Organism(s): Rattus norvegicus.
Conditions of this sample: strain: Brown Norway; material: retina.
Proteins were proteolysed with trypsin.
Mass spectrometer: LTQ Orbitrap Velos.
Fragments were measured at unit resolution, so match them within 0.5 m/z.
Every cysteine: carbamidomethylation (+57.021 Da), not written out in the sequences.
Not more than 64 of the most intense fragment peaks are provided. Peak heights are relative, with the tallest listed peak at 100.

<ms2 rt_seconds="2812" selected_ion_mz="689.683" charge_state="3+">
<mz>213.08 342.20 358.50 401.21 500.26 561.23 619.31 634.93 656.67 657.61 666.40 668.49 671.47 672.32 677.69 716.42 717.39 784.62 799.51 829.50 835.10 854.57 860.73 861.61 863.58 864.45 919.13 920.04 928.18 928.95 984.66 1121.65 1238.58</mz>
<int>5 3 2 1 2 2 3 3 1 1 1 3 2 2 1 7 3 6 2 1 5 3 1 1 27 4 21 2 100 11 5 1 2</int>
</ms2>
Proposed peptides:
1) VLEGTWIFYELPSYHGR (prob. 99%)
Explained intensity: 75%
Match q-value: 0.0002
Species: Rattus norvegicus
Measured neutral mass: 2066.027 Da
Order taken from the database: W6-I7, Y9-E10, S13-R17
Fragment annotation: 619.31 [y5] | 716.42 [y6] | 561.23 [y9(2+)] | 634.93 [y10(2+)] | 784.62 [y12(2+)] | 835.10 [y13(2+)] | 863.58 [y14(2+)] | 928.18 [y15(2+)] | 984.66 [y16(2+)] | 213.08 [b2] | 342.20 [b3] | 500.26 [b5] | 1238.58 [b10] | 854.57 [y14-H2O(2+)] | 717.39 [y6 iso1]